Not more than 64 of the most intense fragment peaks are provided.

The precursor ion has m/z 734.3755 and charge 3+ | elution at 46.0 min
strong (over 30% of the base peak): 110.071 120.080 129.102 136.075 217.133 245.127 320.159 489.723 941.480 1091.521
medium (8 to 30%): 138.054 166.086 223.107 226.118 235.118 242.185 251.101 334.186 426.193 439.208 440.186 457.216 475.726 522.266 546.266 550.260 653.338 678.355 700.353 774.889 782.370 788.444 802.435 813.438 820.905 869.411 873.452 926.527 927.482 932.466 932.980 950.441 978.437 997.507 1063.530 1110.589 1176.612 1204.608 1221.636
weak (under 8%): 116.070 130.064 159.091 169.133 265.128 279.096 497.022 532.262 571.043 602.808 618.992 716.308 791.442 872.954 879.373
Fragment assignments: 223.107 y2 +FG; 320.159 y3 +P; 457.216 y4 +H; 653.338 y6 +PV; 869.411 y8 +SE; 997.507 y9 +K; 1110.589 y10 +L; 279.096 b2 +YD; 716.308 b6; 879.373 b7 +Y; 440.186 b7^2; 978.437 b8 +V; 489.723 b8^2; 1091.521 b9 +I; 546.266 b9^2; 1204.608 b10 +L; 602.808 b10^2; 774.889 b13^2 +KSE; 872.954 b15^2 +PV; 941.480 b16^2 +H; 1063.530 b18^2 +PF; 439.208 y4-H2O; 932.466 b16-H2O^2; 251.101 a2; 950.441 a8; 1176.612 a10; 217.133 internal PF-CO; 235.118 internal HP; 242.185 internal LK; 245.127 internal PF; 334.186 internal PVH; 110.071 imm(H); 120.080 imm(F); 136.075 imm(Y); 873.452 b15^2 13C
Peptide: YDGSHRYVILKSEPVHPFG (almost certain, 99%)
Formula: C102H149N27O28 | Calculated monoisotopic mass: 2200.1065 Da | Cleavages seen: 12 of 18 | Protein match: Prolow-density lipoprotein receptor-related protein 1 (LRP1, Q07954) | Location: 2406-2424 | Observed mass: 2200.105 Da | Order taken from the database: Y1-D2, G3-R6, S12-E13, P14-V15

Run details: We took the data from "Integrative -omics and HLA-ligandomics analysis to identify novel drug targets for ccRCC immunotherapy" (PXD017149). Taxon: Homo sapiens. The sample: material: tumor tissue; clinical group: clear cell renal cell carcinoma; extract: HLA class II peptides (Tü39 and L243 immunoprecipitation). Was there a digestion step? No, the peptides were measured without protease treatment. MS instrument: LTQ Orbitrap | fragmentation: HCD.